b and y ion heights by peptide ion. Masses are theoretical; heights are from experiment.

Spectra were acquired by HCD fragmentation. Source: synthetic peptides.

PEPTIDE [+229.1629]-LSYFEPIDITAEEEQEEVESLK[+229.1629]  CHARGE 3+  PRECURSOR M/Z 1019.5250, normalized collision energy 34
343.254 : 10 [b1] / 376.276 : 100 [y1] / 430.286 : 6 [b2] / 489.360 : 35 [y2] /
576.392 : 46 [y3] / 593.350 : 12 [b3] / 705.434 : 53 [y4] / 740.418 : 21 [b4] /
804.503 : 26 [y5] / 869.461 : 94 [b5] / 933.545 : 26 [y6] / 966.513 : 8 [b6] /
1062.588 : 15 [y7] / 1079.597 : 20 [b7] / 1190.647 : 7 [y8] / 1194.624 : 43 [b8] /
1307.708 : 21 [b9] / 1408.756 : 11 [b10] / 1479.793 : 8 [b11]

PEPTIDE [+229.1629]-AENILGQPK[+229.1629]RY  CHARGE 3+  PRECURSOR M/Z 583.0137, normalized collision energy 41
182.081 : 2 [y1] / 301.207 : 15 [b1] / 338.182 : 4 [y2] / 396.750 : 3 [y4++] /
430.250 : 27 [b2] / 489.290 : 3 [y6++] / 544.293 : 100 [b3] / 545.832 : 3 [y7++] /
602.374 : 3 [y8++] / 657.377 : 61 [b4] / 659.396 : 12 [y9++] / 705.429 : 8 [b9++] /
723.917 : 2 [y10++] / 770.461 : 16 [b5] / 792.493 : 11 [y4] / 827.482 : 18 [b6] /
955.541 : 10 [b7] / 977.573 : 19 [y6] / 1090.657 : 12 [y7] / 1203.741 : 3 [y8]

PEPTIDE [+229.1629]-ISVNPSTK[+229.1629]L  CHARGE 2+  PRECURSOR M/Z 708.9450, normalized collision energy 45
132.102 : 3 [y1] / 343.254 : 83 [b1] / 430.286 : 100 [b2] / 489.360 : 27 [y2] /
529.355 : 34 [b3] / 590.407 : 21 [y3] / 643.398 : 58 [b4] / 677.440 : 9 [y4] /
774.492 : 56 [y5] / 827.482 : 6 [b6] / 888.535 : 16 [y6] / 928.530 : 5 [b7] /
1074.636 : 6 [y8]

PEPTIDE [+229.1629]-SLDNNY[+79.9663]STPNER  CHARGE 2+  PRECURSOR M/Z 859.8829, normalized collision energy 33
175.119 : 56 [y1] / 304.162 : 15 [y2] / 317.202 : 37 [b1] / 418.204 : 3 [y3] /
430.286 : 26 [b2] / 515.257 : 55 [y4] / 545.313 : 100 [b3] / 616.305 : 11 [y5] /
659.356 : 11 [b4] / 703.337 : 10 [y6] / 773.399 : 12 [b5] / 946.367 : 4 [y7] /
1016.429 : 7 [b6] / 1060.410 : 5 [y8] / 1103.461 : 6 [b7] / 1174.453 : 33 [y9] /
1204.508 : 13 [b8] / 1289.479 : 9 [y10] / 1402.563 : 6 [y11] / 1415.604 : 3 [b10] /
1544.647 : 9 [b11]

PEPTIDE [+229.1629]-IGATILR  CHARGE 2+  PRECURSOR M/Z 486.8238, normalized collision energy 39
175.119 : 100 [y1] / 288.203 : 7 [y2] / 343.254 : 17 [b1] / 400.276 : 9 [b2] /
401.287 : 4 [y3] / 471.313 : 24 [b3] / 502.335 : 4 [y4] / 572.361 : 80 [b4] /
573.372 : 20 [y5] / 630.393 : 35 [y6] / 685.445 : 43 [b5] / 798.529 : 13 [b6]

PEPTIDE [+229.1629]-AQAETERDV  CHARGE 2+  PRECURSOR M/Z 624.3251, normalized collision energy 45
118.086 : 9 [y1] / 233.113 : 16 [y2] / 301.207 : 68 [b1] / 389.214 : 41 [y3] /
429.266 : 92 [b2] / 500.303 : 74 [b3] / 508.272 : 13 [b7++] / 518.257 : 8 [y4] /
565.786 : 6 [b8++] / 619.305 : 31 [y5] / 629.346 : 100 [b4] / 730.393 : 37 [b5] /
819.384 : 16 [y7] / 859.436 : 21 [b6]

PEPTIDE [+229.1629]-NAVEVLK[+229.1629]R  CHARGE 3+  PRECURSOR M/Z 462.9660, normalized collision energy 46
175.119 : 51 [y1] / 266.692 : 1 [y2++] / 323.234 : 1 [y3++] / 344.213 : 53 [b1] /
372.768 : 11 [y4++] / 415.250 : 100 [b2] / 437.290 : 3 [y5++] / 486.824 : 2 [y6++] /
514.319 : 48 [b3] / 522.342 : 4 [y7++] / 532.377 : 2 [y2] / 643.361 : 65 [b4] /
645.461 : 3 [y3] / 742.430 : 14 [b5] / 744.529 : 4 [y4] / 855.514 : 4 [b6] /
873.572 : 7 [y5] / 972.640 : 3 [y6] / 1043.677 : 2 [y7]

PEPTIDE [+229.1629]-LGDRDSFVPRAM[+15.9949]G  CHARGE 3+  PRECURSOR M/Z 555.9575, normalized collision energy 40
223.075 : 7 [y2] / 294.112 : 5 [y3] / 336.206 : 30 [b4++] / 343.254 : 19 [b1] /
393.719 : 67 [b5++] / 400.276 : 14 [b2] / 437.235 : 16 [b6++] / 510.769 : 53 [b7++] /
515.303 : 72 [b3] / 560.303 : 100 [b8++] / 608.830 : 19 [b9++] / 646.334 : 14 [y6] /
1020.531 : 5 [b7] / 1119.600 : 7 [b8]